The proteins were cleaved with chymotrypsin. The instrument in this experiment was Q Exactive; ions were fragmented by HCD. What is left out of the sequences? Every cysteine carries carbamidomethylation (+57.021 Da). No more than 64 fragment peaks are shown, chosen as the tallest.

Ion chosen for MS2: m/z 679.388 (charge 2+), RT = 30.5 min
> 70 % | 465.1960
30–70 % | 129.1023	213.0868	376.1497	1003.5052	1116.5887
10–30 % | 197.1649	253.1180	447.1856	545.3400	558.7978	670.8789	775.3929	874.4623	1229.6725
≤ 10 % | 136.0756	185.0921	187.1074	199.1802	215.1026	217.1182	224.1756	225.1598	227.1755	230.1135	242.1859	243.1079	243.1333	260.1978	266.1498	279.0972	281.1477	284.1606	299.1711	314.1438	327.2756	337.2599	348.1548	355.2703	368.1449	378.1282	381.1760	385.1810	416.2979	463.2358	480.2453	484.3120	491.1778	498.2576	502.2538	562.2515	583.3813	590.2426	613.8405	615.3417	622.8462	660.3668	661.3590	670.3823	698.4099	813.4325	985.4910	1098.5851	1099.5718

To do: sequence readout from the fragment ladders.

Precursor m/z 679.388, charge 2+, neutral mass 1356.761 Da.

y-ion ladder, read starting at the C-terminus, from H2O plus a proton (19.018):
y2 260.1978: +241.1800 = possibly K + L/I (order not shown)
y3 416.2979: +156.1001 = R
y4 545.3400: +129.0421 = E
y5 660.3668: +115.0268 = D
y6 775.3929: +115.0261 = D
y7 874.4623: +99.0694 = V
y8 1003.5052: +129.0429 = E
y9 1116.5887: +113.0835 = L/I
y10 1229.6725: +113.0838 = L/I
Remaining mass between the last y ion and MH+: 128.10 = K

For the b series, read from the N-terminus and start from a proton (1.007):
b2 242.1859: +241.1786 = possibly K + L/I (order not shown)
b3 355.2703: +113.0844 = L/I
b4 484.3120: +129.0417 = E
b5 583.3813: +99.0693 = V
b6 698.4099: +115.0286 = D
b7 813.4325: +115.0226 = D
b9 1098.5851: +285.1526 = possibly E + R, or V + W (order not shown)
MH+ less water exceeds the last b ion by 241.17, corresponding to possibly K + L/I (order not shown)

Putting the steps together: KLLEVDDER<241.1800>. This is not a full sequence. Each L may be isoleucine.

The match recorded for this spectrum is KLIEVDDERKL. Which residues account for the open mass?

The gap of 241.1800 is KL, calculated 241.179.
The whole peptide comes to 1356.761 Da, against 1356.761 measured.

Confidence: 99%
Fragment annotation: b2-18 (224.18) | b2-17 (225.16) | b2 (242.19) | y2 (260.20) | a3 (327.28) | b3-18 (337.26) | b3 (355.27) | y3 (416.30) | b4 (484.31) | y8^2 (502.25) | y4 (545.34) | y9^2 (558.80) | b5 (583.38) | b10^2 (613.84) | y10^2 (615.34) | y5 (660.37) | precursor-18^2 (670.38) | precursor-17^2 (670.88) | b6 (698.41) | y6 (775.39) | b7 (813.43) | y7 (874.46) | y8-18 (985.49) | y8 (1003.51) | b9 (1098.59) | y9-17 (1099.57) | y9 (1116.59) | y10 (1229.67)